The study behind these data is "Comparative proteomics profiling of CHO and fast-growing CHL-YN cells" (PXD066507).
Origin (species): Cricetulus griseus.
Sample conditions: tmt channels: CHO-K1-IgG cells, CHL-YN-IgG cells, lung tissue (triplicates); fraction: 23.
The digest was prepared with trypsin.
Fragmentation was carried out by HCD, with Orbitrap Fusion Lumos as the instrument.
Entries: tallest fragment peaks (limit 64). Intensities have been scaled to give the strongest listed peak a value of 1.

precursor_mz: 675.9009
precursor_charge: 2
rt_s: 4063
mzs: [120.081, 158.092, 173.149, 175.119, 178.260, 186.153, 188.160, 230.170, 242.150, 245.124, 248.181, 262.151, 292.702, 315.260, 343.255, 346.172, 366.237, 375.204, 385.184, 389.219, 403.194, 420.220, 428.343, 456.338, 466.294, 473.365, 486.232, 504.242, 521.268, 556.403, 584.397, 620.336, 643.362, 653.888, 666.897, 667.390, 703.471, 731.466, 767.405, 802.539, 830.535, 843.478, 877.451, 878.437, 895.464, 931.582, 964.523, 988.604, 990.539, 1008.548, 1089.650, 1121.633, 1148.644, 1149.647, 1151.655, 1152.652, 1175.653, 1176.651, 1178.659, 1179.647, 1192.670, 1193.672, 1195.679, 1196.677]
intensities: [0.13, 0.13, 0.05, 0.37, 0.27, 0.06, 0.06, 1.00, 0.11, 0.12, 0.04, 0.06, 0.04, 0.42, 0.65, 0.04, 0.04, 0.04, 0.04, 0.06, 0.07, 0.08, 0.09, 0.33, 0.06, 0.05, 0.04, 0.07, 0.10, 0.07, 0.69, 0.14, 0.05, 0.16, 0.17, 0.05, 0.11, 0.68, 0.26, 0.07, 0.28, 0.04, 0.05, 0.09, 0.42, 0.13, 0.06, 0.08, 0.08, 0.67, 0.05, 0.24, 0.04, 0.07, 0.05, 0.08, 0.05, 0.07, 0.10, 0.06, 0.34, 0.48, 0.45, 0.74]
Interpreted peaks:
  175.119 y1 +R
  262.151 y2 +S
  420.220 y4 +GT
  521.268 y5 +T
  620.336 y6 +V
  767.405 y7 +F
  895.464 y8 +Q
  1008.548 y9 +L
  343.255 b1 +[+229.1629]-L
  456.338 b2 +L
  584.397 b3 +Q
  731.466 b4 +F
  830.535 b5 +V
  931.582 b6 +T
  988.604 b7 +G
  1089.650 b8 +T
  158.092 y1-NH3
  245.124 y2-NH3
  346.172 y3-NH3
  403.194 y4-NH3
  504.242 y5-NH3
  375.204 y7-H2O(2+)
  877.451 y8-H2O
  878.437 y8-NH3
  990.539 y9-H2O
  315.260 a1
  428.343 a2
  556.403 a3
  703.471 a4
  802.539 a5
  666.897 p-H2O(2+)
  667.390 p-NH3(2+)
  242.150 internal LQ
  389.219 internal LQF
  120.081 imm(F)
  230.170 cleaved tag
Peptide call: [+229.1629]-LLQFVTGTSR
Estimated confidence: 0.99
Modifications: a TMT 6/10/11-plex tag on the N-terminus
Chemical formula: C58[13C]4H104N15[15N]O17
Calculated mass: 1349.7870 Da
Error: +0.2 ppm
Backbone bonds with an ion: 9 of 9
Measured neutral mass: 1349.787 Da
Order taken from the database: none